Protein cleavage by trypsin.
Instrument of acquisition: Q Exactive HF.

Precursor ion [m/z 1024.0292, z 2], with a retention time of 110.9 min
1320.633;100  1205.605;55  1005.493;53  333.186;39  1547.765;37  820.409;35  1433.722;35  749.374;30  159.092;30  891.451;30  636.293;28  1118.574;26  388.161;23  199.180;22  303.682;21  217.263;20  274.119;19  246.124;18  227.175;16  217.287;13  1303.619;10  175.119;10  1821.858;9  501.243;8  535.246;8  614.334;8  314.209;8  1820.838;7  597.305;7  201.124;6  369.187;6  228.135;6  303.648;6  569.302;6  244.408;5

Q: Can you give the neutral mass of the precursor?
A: It is 2046.044 Da, since (m/z − 1.00728) × 2 gives that value.

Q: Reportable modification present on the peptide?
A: No reportable modification.

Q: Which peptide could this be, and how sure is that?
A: LISWNIDSLNAALTSDSAR (very strong, 99%)

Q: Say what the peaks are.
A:
m/z 159.09: immonium W
m/z 175.12: y1
m/z 199.18: a2
m/z 201.12: internal IS
m/z 227.18: b2
m/z 228.14: internal NI
m/z 246.12: internal SW-CO
m/z 274.12: internal SW
m/z 314.21: b3
m/z 333.19: y3
m/z 388.16: internal SWN
m/z 501.24: internal ISWN
m/z 535.25: y5
m/z 597.31: b5-NH3
m/z 614.33: b5
m/z 636.29: y6
m/z 749.37: y7
m/z 820.41: y8
m/z 891.45: y9
m/z 1005.49: y10
m/z 1118.57: y11
m/z 1205.61: y12
m/z 1303.62: y13-NH3
m/z 1320.63: y13
m/z 1433.72: y14
m/z 1547.77: y15

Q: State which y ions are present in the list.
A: y1, y3, y5, y6, y7, y8, y9, y10, y11, y12, y13, y14 and y15.

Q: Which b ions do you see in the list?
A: b2, b3 and b5.

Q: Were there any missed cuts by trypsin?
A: None.

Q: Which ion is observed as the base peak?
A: The peak at m/z 1320.633 comes from y13, that is, the last 13 residues (DSLNAALTSDSAR), charge 1+.